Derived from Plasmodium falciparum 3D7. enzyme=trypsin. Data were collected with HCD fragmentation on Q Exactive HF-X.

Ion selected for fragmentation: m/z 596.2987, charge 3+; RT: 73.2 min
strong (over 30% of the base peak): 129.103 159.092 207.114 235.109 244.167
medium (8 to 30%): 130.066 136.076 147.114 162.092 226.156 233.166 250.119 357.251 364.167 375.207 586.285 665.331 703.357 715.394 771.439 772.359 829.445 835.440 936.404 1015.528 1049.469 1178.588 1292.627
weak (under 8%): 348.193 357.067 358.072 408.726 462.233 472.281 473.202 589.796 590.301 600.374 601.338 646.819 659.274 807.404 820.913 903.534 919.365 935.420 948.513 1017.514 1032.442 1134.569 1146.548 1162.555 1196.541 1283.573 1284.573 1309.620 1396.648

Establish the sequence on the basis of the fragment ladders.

The precursor has m/z 596.2987 and charge 3+, which gives a neutral mass of 1785.874 Da.

y series, read from the C-terminus, starting from water plus a proton (19.018):
y1 147.114: +128.096 = K
y2 244.167: +97.053 = P
y3 357.251: +113.084 = L/I
y4 472.281: +115.030 = D
y5 600.374: +128.093 = K
y6 715.394: +115.020 = D
y7 829.445: +114.051 = N
y8 1015.528: +186.083 = W
y9 1178.588: +163.060 = Y
y10 1292.627: +114.039 = N
Beyond the last y ion, up to the whole peptide (MH+): 494.25 = an unassigned stretch

The b series is read from the N-terminus and starts from a proton (1.007):
b2 235.109: +234.102 = possibly A + Y, or F + S, or H + P
b ion 772.359: +537.250 = an unassigned stretch

Given the precursor mass, the b ion at 235.109 and the y ion at 1292.627 break bonds that are 260.15 apart: possibly F + L/I

Partial sequence: (234.102 Da)(260.15 Da)NYWNDKDLPK. Mass does not tell L from I, so L stands for either.

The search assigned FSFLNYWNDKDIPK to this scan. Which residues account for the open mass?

FS weighs 234.100, for the gap of 234.102.
FL weighs 260.152, for the gap of 260.15.
Calculated mass 1785.873 Da; observed 1785.874 Da.

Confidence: confident, 99%
Assigned peaks: {"y1": 147.11, "y2": 244.17, "y3": 357.25, "y4": 472.28, "y5": 600.37, "y6": 715.39, "y7": 829.45, "y8": 1015.53, "y9": 1178.59, "y9^2+": 589.80, "y10": 1292.63, "y10^2+": 646.82, "y11^2+": 703.36, "b2": 235.11, "b6": 772.36, "y1-H2O": 129.10, "y2-H2O": 226.16, "b3-H2O": 364.17, "a2": 207.11, "p-H2O^3+": 590.30, "internal-SFL": 348.19, "internal-FLN": 375.21, "internal-SFLN": 462.23, "internal-NDKD": 473.20, "immonium Y": 136.08, "immonium W": 159.09}